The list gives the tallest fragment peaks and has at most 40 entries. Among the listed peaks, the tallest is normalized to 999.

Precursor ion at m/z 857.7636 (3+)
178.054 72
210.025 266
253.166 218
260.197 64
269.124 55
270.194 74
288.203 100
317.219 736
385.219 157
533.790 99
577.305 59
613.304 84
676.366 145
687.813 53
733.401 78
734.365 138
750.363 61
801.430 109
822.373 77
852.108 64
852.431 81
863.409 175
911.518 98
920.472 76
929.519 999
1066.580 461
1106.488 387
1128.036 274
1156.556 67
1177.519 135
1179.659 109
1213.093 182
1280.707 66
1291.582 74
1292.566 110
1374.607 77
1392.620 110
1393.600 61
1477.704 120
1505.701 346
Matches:
1) LRDWYEQDANTLHPRPFDGLK	firm
Mods: none
Precursor error: +0.9 ppm
Matched intensity: 81%
Bonds covered: 14 of 20
Protein: Uncharacterized protein (LtaPh_0305800, A0A640K7D3)
Species: Leishmania tarentolae
Residues the ladder does not order: L1-R2, W4-Y5, Q7-D8, P14-R15, P16-D18
Fragment ions: 929.52 -> y8, 317.22 -> y3, 1066.58 -> y9, 1106.49 -> b8, 1505.70 -> b12, 1128.04 -> b18^2+, 253.17 -> b2-NH3, 1213.09 -> b20^2+, 863.41 -> b6, 385.22 -> b3, 676.37 -> y6, 734.37 -> b5, 1177.52 -> b9, 1477.70 -> a12, 1392.62 -> b11, 1179.66 -> y10, 533.79 -> y9^2+, 911.52 -> y8-H2O, 733.40 -> y13^2+, 1374.61 -> b11-H2O, 1291.58 -> b10, 270.19 -> b2, 1156.56 -> b19^2+, 1280.71 -> y11, 260.20 -> y2, 687.81 -> b11-H2O^2+

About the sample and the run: The study covers Leishmania tarentolae and Trypanosoma cruzi cruzi. Digestion of the proteins employed trypsin. Spectra were acquired on Q Exactive.